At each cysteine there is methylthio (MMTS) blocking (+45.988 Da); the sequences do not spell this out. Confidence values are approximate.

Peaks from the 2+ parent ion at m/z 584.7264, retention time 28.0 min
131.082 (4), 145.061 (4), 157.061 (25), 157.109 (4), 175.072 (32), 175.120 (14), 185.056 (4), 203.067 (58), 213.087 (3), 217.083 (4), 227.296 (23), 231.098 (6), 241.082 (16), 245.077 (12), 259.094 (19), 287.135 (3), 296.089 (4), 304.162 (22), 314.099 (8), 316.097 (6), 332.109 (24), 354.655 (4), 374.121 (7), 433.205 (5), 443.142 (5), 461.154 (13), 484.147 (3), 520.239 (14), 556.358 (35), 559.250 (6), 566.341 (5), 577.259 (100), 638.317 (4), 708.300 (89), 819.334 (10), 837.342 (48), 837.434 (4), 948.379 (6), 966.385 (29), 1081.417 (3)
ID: SDEEMGSEER
Chance of being right: 99%
Also possible: -
PTMs: none | Molecular formula: C43H69N13O23S | Precursor error: +2.8 ppm | Explained intensity: 83% | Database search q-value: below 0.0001 | Measured neutral mass: 1167.438 Da | Residues the ladder does not order: none
Fragment annotation:
- y1, 175.120
- y2, 304.162
- y3, 433.205
- y4, 520.239
- y5, 577.259
- y6, 708.300
- y6^2, 354.655
- y7, 837.342
- y8, 966.385
- y9, 1081.417
- b2, 203.067
- b3, 332.109
- b4, 461.154
- y1-H2O, 157.109
- y2-NH3, 287.135
- y5-H2O, 559.250
- y7-H2O, 819.334
- y8-H2O, 948.379
- b2-H2O, 185.056
- b3-H2O, 314.099
- b4-H2O, 443.142
- a2, 175.072
- internal-GS, 145.061
- internal-SE, 217.083
- internal-EE-CO, 231.098
- internal-EE-H2O, 241.082
- internal-DE, 245.077
- internal-EE, 259.094
- internal-DEE, 374.121

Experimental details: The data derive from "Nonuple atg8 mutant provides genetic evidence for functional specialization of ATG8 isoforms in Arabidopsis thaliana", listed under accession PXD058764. Derived from Arabidopsis thaliana. Sample details: strain: Col-0; material: seedlings, 7-day-old; extract: streptavidin pull-down of biotinylated proteins, on-bead trypsin digest. Protein digestion was performed with trypsin. Data were collected with HCD fragmentation on Orbitrap Exploris 480.